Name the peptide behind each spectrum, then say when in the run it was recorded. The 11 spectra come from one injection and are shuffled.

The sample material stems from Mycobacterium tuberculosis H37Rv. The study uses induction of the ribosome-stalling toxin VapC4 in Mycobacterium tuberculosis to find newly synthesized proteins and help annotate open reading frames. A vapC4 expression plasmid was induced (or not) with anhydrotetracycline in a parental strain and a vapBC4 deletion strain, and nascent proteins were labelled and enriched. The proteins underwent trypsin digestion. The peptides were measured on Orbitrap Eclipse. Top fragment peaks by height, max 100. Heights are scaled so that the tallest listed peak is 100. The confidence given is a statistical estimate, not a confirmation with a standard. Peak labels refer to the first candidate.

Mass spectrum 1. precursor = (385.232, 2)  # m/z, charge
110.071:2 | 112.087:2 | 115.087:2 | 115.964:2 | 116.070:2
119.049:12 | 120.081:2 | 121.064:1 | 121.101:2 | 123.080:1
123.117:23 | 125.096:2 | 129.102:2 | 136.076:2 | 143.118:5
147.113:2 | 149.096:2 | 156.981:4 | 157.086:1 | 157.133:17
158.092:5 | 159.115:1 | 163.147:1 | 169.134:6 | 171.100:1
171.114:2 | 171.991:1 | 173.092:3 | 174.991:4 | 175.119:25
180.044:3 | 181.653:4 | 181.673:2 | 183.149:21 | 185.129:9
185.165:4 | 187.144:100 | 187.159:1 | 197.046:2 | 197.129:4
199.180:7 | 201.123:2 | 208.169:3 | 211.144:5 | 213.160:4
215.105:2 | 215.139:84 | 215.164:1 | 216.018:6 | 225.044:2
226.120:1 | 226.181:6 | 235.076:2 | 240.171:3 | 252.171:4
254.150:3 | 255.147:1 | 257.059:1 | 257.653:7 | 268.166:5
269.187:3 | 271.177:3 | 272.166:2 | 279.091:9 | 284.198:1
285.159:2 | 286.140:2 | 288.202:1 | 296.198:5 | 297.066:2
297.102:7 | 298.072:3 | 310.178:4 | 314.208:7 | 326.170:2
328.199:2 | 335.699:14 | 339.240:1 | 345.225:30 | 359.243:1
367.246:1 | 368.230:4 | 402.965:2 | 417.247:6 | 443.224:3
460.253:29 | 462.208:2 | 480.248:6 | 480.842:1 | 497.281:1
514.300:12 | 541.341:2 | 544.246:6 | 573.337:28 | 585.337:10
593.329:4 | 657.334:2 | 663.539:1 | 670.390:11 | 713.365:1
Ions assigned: {"175.119": "y1 +R", "288.202": "y2 +L", "345.225": "y3 +G", "460.253": "y4 +D", "573.337": "y5 +I", "670.390": "y6 +P", "335.699": "y6^2", "197.129": "b2 +VP", "158.092": "y1-NH3", "271.177": "y2-NH3", "328.199": "y3-NH3", "443.224": "y4-NH3", "169.134": "a2", "286.140": "internal IDG", "326.170": "internal PID", "112.087": "immonium R-NH3"}
Putative IDs:
#1 VPIDGLR: confident
tR = 123.8 min

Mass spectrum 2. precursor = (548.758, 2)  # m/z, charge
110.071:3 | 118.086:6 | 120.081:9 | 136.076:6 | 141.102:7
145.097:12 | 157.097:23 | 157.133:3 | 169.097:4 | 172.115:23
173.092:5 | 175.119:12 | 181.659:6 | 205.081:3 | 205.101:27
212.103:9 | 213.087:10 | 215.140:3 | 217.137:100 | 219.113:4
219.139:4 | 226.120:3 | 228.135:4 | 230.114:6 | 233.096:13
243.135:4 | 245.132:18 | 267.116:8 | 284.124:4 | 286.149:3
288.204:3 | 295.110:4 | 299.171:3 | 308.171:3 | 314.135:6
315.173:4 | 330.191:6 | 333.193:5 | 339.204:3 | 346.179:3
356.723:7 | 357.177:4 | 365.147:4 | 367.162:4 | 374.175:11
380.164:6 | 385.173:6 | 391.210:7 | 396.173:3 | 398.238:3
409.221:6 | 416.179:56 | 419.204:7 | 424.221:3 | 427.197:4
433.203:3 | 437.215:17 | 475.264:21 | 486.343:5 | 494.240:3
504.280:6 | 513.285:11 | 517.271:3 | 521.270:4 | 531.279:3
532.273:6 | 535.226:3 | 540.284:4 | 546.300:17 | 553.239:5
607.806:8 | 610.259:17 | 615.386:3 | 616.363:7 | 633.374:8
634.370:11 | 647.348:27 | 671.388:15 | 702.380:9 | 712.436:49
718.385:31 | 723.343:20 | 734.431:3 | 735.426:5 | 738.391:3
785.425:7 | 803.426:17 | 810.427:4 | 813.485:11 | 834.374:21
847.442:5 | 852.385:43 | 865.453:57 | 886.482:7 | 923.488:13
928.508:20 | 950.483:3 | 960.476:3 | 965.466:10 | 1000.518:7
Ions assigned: {"205.081": "y2 +GE", "416.179": "y5 +PGG", "553.239": "y6 +H", "610.259": "y7 +G", "723.343": "y8 +I", "852.385": "y9 +E", "965.466": "y10 +I", "245.132": "b2 +MI", "374.175": "b3 +E", "535.226": "y6-H2O", "834.374": "y9-H2O", "217.137": "a2", "346.179": "a3", "212.103": "internal PGG", "308.171": "internal IGH", "437.215": "internal EIGH", "110.071": "immonium H"}
Putative IDs:
#1 MIEIGHPGGGE: confident
Probable second peptide in the scan: APDTPEVVLR (2+, m/z 548.80): b2 169.097, y1 175.119, b3 284.124, y2 288.204, b4 385.173, y4 486.343, y5 615.386, y6 712.436, y7 813.485, y8 928.508
tR = 118.5 min

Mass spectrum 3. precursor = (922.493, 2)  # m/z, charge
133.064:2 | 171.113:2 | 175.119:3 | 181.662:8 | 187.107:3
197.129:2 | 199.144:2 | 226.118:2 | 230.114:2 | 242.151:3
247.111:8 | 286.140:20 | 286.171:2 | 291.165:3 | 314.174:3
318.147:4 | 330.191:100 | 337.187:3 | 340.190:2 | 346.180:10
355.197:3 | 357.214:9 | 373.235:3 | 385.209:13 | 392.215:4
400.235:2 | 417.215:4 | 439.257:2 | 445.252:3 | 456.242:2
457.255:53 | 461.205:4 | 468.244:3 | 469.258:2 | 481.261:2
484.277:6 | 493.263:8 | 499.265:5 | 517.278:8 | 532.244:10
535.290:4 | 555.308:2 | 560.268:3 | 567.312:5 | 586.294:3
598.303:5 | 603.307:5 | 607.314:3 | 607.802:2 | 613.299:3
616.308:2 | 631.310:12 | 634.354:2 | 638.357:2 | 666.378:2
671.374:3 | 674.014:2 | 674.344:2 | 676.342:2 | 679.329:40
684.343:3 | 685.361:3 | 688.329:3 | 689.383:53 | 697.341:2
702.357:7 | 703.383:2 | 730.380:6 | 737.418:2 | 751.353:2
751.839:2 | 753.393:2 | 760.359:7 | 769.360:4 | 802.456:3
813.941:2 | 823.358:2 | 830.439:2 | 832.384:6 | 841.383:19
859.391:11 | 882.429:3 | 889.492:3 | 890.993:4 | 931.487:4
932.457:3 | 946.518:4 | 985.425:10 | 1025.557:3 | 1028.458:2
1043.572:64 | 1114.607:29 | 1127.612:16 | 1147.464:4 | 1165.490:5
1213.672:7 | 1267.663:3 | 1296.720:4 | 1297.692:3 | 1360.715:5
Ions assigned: {"291.165": "y3 +SGK", "392.215": "y4 +T", "493.263": "y5 +T", "689.383": "y7 +PV", "802.456": "y8 +I", "889.492": "y9 +S", "445.252": "y9^2", "946.518": "y10 +G", "1043.572": "y11 +P", "1114.607": "y12 +A", "1213.672": "y13 +V", "1360.715": "y14 +M(+15.99)", "171.113": "b2 +VA", "286.140": "b3 +D", "385.209": "b4 +V", "484.277": "b5 +V", "631.310": "b6 +M(+15.99)", "730.380": "b7 +V", "187.107": "y2-NH3", "671.374": "y7-H2O", "1025.557": "y11-H2O", "1296.720": "y14-CH4SO", "567.312": "b6-CH4SO", "613.299": "b6-H2O", "666.378": "b7-CH4SO", "737.418": "b8-CH4SO", "357.214": "a4", "226.118": "internal APG", "318.147": "internal M(+15.99)VA", "346.180": "internal VVM(+15.99)", "355.197": "internal PGSI", "417.215": "internal VM(+15.99)VA", "461.205": "internal DVVM(+15.99)"}
Putative IDs:
#1 VADVVM(+15.99)VAPGSIPVTTSGK: confident
tR = 113.4 min

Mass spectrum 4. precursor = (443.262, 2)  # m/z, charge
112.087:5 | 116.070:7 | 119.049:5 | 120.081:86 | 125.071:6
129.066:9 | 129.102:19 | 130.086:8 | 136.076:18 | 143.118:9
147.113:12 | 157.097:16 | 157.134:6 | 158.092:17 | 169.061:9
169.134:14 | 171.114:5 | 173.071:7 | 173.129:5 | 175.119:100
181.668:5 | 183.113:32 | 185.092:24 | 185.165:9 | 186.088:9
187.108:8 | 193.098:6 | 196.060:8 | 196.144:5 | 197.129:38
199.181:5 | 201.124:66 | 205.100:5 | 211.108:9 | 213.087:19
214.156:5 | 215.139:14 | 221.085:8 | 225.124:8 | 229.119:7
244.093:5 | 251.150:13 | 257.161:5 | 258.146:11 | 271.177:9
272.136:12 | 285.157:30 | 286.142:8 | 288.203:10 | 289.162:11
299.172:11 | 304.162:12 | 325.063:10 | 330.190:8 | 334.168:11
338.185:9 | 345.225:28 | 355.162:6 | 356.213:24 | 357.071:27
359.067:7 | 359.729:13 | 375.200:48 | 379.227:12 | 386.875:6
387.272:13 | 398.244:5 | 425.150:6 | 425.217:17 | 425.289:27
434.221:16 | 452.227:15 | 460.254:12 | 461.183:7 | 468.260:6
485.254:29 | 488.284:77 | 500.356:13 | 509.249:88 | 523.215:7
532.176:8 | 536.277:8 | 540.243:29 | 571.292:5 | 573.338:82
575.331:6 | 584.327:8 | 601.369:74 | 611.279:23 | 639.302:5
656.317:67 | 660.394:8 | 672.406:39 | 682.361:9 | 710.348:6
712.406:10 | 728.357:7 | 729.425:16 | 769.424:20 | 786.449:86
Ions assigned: {"175.119": "y1 +R", "304.162": "y2 +E", "375.200": "y3 +A", "488.284": "y4 +I", "601.369": "y5 +L", "729.425": "y6 +Q", "786.449": "y7 +G", "157.097": "b2 +VG", "285.157": "b3 +Q", "398.244": "b4 +L", "158.092": "y1-NH3", "712.406": "y6-NH3", "356.213": "y6-H2O^2", "769.424": "y7-NH3", "129.102": "a2", "257.161": "a3", "299.172": "internal GQL", "112.087": "immonium R-NH3"}
Putative IDs:
#1 VGQLIAER: confident
tR = 114.6 min

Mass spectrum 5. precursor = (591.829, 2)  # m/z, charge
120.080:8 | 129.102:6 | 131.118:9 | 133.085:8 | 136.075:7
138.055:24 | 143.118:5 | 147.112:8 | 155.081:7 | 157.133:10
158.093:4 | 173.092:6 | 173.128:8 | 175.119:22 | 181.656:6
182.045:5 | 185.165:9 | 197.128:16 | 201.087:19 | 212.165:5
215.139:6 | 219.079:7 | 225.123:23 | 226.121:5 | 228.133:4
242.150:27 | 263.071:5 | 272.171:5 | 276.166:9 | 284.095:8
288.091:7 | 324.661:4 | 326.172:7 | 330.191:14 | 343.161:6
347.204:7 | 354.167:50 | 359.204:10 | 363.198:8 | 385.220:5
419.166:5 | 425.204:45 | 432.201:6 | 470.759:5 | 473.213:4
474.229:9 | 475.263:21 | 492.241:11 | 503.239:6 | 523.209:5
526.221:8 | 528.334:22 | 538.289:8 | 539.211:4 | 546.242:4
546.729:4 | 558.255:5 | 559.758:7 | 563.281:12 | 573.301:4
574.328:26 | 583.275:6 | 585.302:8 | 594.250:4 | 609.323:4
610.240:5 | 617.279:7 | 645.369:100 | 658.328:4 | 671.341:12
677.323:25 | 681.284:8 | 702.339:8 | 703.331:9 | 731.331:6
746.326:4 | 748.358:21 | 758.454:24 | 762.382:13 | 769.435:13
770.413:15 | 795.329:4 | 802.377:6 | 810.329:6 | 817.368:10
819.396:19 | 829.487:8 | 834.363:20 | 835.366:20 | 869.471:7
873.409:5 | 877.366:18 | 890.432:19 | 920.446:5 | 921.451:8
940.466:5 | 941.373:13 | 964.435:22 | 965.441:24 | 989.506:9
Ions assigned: {"175.119": "y1 +R", "276.166": "y2 +T", "347.204": "y3 +A", "475.263": "y4 +Q", "574.328": "y5 +V", "645.369": "y6 +A", "758.454": "y7 +I", "829.487": "y8 +A", "225.123": "b2 +(-17.03)-QL", "354.167": "b3 +E", "425.204": "b4 +A", "538.289": "b5 +I", "609.323": "b6 +A", "158.093": "y1-NH3", "470.759": "y9-H2O^2", "197.128": "a2", "326.172": "a3"}
Putative IDs:
#1 (-17.03)-QLEAIAVQATR: confident
Probable second peptide in the scan: AM(+15.99)FDEVDSPR (2+, m/z 591.76): b2 219.079, y2 272.171, y3 359.204, y4 474.229, y5 573.301, y6 702.339, y7 817.368, y8 964.435
tR = 102.8 min

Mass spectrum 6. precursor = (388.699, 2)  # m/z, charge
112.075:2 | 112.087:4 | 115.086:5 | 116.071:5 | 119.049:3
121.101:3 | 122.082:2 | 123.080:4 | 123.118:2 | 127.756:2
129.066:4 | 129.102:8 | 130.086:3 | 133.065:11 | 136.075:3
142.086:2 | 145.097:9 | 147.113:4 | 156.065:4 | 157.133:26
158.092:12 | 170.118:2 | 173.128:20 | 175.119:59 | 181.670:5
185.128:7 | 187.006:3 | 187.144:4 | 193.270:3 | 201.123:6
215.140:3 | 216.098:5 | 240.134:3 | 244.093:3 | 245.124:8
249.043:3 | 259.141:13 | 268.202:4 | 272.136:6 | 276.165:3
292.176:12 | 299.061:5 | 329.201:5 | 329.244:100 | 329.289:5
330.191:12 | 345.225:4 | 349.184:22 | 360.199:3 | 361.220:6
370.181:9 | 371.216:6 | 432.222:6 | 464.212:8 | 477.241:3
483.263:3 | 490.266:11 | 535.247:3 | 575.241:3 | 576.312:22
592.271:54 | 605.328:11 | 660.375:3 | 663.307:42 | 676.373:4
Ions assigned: {"175.119": "y1 +R", "349.184": "y3 +SS", "464.212": "y4 +D", "535.247": "y5 +A", "592.271": "y6 +G", "663.307": "y7 +A", "185.128": "b2 +LA", "158.092": "y1-NH3", "245.124": "y2-NH3", "575.241": "y6-NH3", "157.133": "a2", "244.093": "internal GAD", "112.087": "immonium R-NH3"}
Putative IDs:
#1 LAGADSSR: confident
tR = 73.5 min

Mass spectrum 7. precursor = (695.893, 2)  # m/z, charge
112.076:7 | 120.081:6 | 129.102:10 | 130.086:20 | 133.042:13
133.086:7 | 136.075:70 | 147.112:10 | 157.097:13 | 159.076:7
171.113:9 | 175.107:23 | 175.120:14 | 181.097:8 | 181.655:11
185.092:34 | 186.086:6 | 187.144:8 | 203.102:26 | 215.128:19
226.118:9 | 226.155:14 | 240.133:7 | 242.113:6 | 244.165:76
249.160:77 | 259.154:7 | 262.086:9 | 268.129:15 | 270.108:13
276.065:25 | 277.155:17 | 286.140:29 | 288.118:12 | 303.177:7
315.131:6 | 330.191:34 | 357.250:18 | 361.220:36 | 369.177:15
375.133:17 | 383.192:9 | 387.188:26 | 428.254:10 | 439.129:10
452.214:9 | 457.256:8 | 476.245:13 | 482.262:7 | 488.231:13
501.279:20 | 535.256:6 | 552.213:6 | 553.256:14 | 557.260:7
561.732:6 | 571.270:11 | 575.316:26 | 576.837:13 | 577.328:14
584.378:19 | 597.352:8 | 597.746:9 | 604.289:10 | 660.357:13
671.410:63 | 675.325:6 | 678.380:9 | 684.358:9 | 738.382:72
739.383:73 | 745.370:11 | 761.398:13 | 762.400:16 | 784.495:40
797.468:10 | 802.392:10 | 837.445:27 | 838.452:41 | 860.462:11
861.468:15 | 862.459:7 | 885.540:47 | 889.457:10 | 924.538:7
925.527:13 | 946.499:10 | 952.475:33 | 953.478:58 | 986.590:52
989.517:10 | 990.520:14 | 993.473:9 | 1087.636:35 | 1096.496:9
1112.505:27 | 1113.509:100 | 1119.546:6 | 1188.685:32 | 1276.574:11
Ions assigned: {"147.112": "y1 +K", "244.165": "y2 +P", "357.250": "y3 +L", "584.378": "y6 +GGI", "671.410": "y7 +S", "784.495": "y8 +I", "885.540": "y9 +T", "986.590": "y10 +T", "1087.636": "y11 +T", "1188.685": "y12 +T", "203.102": "b2 +TT", "129.102": "y1-H2O", "130.086": "y1-NH3", "226.155": "y2-H2O", "185.092": "b2-H2O", "286.140": "b3-H2O", "387.188": "b4-H2O", "488.231": "b5-H2O", "175.107": "a2"}
Putative IDs:
#1 TTTTTTISGGILPK: confident
Probable second peptide in the scan: LYC(+57.02)DVYVDSVR (2+, m/z 694.83): y1 175.120, b2 277.155, y3 361.220, y4 476.245, b4 552.213, y5 575.316, y6 738.382, y7 837.445, y8 952.475, y9 1112.505
tR = 121.0 min

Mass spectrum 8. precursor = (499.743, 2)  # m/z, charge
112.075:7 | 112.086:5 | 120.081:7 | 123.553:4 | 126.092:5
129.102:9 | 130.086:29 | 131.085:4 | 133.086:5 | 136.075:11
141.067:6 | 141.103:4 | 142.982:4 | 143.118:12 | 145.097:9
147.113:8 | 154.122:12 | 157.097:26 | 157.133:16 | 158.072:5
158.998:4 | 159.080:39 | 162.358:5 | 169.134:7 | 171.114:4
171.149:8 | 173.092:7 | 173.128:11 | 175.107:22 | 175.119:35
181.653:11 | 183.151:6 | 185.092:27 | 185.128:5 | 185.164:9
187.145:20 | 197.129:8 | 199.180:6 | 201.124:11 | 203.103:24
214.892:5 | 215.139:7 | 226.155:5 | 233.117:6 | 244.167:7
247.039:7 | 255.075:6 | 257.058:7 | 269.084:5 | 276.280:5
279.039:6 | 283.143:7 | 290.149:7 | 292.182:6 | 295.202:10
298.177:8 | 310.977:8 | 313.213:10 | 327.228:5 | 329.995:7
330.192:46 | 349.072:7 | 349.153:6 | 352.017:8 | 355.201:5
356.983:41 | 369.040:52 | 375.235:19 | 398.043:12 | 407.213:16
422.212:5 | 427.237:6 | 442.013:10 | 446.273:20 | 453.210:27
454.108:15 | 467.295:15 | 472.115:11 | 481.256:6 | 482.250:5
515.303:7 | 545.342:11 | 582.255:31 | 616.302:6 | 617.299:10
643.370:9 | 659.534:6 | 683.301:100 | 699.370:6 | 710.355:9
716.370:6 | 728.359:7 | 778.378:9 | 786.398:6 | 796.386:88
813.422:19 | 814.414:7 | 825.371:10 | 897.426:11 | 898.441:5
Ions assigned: {"175.119": "y1 +R", "290.149": "y2 +D", "453.210": "y3 +Y", "582.255": "y4 +E", "683.301": "y5 +T", "796.386": "y6 +L", "897.426": "y7 +T", "203.103": "b2 +TT", "778.378": "y6-H2O", "185.092": "b2-H2O", "298.177": "b3-H2O", "175.107": "a2", "112.086": "immonium R-NH3", "136.075": "immonium Y"}
Putative IDs:
#1 TTLTEYDR: confident
tR = 99.7 min

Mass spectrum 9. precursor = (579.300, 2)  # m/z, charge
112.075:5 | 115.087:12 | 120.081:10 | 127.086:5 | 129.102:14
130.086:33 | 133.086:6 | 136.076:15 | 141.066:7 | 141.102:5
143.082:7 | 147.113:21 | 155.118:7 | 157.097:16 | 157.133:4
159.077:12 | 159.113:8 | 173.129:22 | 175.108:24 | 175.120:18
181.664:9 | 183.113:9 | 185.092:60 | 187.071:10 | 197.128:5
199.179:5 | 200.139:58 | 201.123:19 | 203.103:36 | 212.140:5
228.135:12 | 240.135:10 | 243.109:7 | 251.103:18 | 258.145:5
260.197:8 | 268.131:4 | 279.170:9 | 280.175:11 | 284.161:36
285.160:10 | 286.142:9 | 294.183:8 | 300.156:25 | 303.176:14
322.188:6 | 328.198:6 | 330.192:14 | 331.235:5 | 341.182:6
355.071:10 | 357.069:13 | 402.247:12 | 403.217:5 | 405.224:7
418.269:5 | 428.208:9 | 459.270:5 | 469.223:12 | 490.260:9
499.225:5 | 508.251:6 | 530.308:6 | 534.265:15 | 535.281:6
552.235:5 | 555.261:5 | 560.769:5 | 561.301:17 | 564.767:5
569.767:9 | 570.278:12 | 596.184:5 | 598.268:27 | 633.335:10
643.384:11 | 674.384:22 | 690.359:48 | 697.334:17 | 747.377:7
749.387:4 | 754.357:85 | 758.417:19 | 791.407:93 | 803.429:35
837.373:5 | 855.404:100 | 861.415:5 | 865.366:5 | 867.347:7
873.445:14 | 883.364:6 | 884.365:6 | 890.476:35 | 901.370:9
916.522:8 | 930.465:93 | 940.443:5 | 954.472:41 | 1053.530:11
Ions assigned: {"175.120": "y1 +R", "303.176": "y3 +GA", "402.247": "y4 +V", "530.308": "y5 +Q", "643.384": "y6 +L", "758.417": "y7 +D", "873.445": "y8 +D", "930.465": "y9 +G", "228.135": "b2 +NL", "285.160": "b3 +G", "268.131": "b3-NH3", "200.139": "a2", "286.142": "internal LGD"}
Putative IDs:
#1 NLGDDLQVGAR: confident
Probable second peptide in the scan: GANIEIAVTDR (2+, m/z 579.81): b3 243.109, y4 490.260, y5 561.301, y6 674.384, y7 803.429
tR = 112.2 min

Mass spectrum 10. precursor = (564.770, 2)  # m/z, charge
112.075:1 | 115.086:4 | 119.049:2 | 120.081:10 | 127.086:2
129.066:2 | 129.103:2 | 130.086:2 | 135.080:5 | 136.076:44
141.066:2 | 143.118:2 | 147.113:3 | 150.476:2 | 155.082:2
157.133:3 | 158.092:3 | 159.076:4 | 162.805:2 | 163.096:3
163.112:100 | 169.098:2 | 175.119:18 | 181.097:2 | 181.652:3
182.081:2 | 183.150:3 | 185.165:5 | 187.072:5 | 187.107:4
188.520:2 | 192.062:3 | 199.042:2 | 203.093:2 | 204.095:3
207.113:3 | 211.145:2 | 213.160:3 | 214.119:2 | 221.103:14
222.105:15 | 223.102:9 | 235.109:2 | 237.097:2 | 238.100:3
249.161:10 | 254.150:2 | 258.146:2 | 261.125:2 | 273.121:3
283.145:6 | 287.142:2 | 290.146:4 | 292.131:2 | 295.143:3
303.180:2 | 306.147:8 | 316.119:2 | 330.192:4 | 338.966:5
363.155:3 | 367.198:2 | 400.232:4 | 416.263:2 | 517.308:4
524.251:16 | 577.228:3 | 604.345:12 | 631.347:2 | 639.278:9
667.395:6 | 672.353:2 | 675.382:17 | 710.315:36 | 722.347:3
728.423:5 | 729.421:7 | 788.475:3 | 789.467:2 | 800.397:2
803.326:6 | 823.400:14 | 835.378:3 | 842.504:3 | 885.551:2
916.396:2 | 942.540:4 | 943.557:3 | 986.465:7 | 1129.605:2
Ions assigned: {"175.119": "y1 +R", "290.146": "y2 +D", "524.251": "y4 +YA", "639.278": "y5 +D", "710.315": "y6 +A", "823.400": "y7 +I", "986.465": "y8 +Y", "306.147": "b3 +AAY", "158.092": "y1-NH3", "273.121": "y2-NH3", "115.086": "a2", "136.076": "immonium Y"}
Putative IDs:
#1 AAYIADYADR: confident
tR = 107.4 min

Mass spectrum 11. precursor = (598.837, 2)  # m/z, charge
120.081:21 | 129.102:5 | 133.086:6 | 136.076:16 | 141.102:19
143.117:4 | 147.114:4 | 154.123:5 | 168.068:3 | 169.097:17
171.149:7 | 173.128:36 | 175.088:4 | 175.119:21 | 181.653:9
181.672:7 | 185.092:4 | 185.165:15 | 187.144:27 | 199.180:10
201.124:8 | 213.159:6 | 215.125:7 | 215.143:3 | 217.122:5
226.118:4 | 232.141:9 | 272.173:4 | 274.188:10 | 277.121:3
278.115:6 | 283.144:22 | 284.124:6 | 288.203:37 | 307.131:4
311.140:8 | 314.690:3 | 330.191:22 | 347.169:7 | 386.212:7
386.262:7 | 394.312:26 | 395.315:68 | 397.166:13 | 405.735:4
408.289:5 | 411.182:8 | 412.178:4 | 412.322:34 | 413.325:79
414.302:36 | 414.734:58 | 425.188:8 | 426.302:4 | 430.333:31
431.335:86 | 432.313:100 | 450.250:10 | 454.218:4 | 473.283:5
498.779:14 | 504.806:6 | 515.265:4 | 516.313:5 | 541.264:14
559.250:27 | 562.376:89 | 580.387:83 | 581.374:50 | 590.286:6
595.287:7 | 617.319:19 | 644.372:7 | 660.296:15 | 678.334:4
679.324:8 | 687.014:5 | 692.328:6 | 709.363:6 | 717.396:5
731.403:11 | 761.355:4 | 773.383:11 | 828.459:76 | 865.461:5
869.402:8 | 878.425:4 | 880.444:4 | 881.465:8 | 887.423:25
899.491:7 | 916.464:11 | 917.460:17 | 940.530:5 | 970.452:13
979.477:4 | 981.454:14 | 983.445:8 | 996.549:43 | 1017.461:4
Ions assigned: {"175.119": "y1 +R", "288.203": "y2 +L", "516.313": "y4 +LD", "644.372": "y5 +Q", "731.403": "y6 +S", "828.459": "y7 +P", "414.734": "y7^2", "899.491": "y8 +A", "450.250": "y8^2", "996.549": "y9 +P", "498.779": "y9^2", "201.124": "b2 +TV", "173.128": "a2", "541.264": "internal PSQLD"}
Putative IDs:
#1 TVPAPSQLDLR: confident
Probable second peptide in the scan: FYNLTPDDGR (2+, m/z 599.28): y2 232.141, b2 311.140, y3 347.169, y5 559.250, y6 660.296, y7 773.383, y8 887.423
tR = 117.0 min